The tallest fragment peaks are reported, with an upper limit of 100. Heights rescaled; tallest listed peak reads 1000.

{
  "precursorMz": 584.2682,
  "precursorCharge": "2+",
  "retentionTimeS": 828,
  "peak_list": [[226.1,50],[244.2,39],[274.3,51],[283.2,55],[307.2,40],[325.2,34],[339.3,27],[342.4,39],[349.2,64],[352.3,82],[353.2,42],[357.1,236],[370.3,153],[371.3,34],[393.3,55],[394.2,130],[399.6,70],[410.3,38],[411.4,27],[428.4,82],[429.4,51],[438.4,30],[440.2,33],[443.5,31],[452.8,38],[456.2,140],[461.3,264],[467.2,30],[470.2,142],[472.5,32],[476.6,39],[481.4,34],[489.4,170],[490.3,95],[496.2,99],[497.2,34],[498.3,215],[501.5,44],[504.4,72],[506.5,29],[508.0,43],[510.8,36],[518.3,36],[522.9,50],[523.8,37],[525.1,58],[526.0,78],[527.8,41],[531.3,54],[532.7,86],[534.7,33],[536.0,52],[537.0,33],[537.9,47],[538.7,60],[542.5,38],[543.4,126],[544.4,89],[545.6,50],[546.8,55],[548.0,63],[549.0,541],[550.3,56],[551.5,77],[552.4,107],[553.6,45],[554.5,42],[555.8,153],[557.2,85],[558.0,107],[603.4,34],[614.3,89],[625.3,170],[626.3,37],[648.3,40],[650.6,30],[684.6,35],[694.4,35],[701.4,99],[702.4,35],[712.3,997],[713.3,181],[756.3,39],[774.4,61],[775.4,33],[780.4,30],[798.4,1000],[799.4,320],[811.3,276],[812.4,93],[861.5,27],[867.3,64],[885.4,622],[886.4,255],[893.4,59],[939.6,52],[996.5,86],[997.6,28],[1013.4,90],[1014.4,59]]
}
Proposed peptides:
1) LDQVSEM[+15.9949]SSR (confidence 99%)
Elemental formula: C45H78N14O20S; Theoretical neutral mass: 1166.5238 Da; Error: -1.6 ppm; Order not fixed by the main ion series: L1-D2, S8-R10
Assigned peaks: 244.2 y2-H2O+, 349.2 y3+, 357.1 b3+, 456.2 b4+, 461.3 y8-H2O++, 470.2 y8++, 496.2 y4+, 497.2 y4+ isotope, 543.4 b5+, 625.3 y5+, 626.3 y5+ isotope, 712.3 y6+, 713.3 y6+ isotope, 811.3 y7+, 812.4 y7+ isotope

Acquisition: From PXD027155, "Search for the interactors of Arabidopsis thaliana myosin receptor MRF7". The sample was sourced from Arabidopsis thaliana. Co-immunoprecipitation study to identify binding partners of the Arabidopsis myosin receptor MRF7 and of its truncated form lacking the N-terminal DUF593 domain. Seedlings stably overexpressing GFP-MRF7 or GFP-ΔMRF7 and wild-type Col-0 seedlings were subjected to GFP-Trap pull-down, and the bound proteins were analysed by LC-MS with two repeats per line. Recorded for this sample: strain: Col-0; material: whole seedlings; genotype: overexpression of GFP-ΔMRF7 (lacking DUF593); treatment: GFP-Trap pull-down; time: 2 weeks; medium: half-strength MS agar; extract: GFP-Trap co-immunoprecipitate, in-gel trypsin digest. Protein digestion was performed with trypsin. The fragmentation method was CID, and the measurements were made on LTQ Orbitrap Velos. Low-resolution MS/MS; allow 0.5 m/z on fragment masses.